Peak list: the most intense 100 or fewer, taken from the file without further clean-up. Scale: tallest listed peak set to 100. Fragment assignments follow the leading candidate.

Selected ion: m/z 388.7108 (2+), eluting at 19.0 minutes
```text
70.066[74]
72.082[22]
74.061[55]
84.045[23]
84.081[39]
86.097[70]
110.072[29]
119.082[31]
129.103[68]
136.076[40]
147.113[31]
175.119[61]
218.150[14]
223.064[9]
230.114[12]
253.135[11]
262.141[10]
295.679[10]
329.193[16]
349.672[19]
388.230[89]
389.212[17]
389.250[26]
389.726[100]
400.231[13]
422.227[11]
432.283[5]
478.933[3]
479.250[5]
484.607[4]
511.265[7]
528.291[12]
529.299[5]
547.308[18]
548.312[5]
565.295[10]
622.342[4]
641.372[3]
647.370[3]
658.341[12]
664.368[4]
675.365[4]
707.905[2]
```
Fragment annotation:
147.113	y1
218.150	y2
432.283	y4
547.308	y5
675.365	y6
230.114	b2
129.103	y1-H2O
658.341	y6-NH3
74.061	a1
84.045	imm Q-NH3
84.081	imm K-NH3
86.097	imm L/I
548.312	y5 isotope
Candidates, best first:
1. TQDLTAK, confident
Calculated mass: 775.4076 Da | Precursor mass error: -0.7 ppm | Intensity explained: 35% | Cleavages seen: 5 of 6 | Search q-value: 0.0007 | Protein match: Ankyrin repeat and LEM domain-containing protein 2 (Ankle2, Q6P1H6) | Taxon: Mus musculus

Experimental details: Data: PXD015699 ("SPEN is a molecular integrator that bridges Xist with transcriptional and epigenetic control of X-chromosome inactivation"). Taxon: Mus musculus. Sample conditions: material: nuclear extract; extract: GFP-trap immunoprecipitate. The protease here was trypsin. The spectra come from Q Exactive HF-X, and fragmentation was by HCD.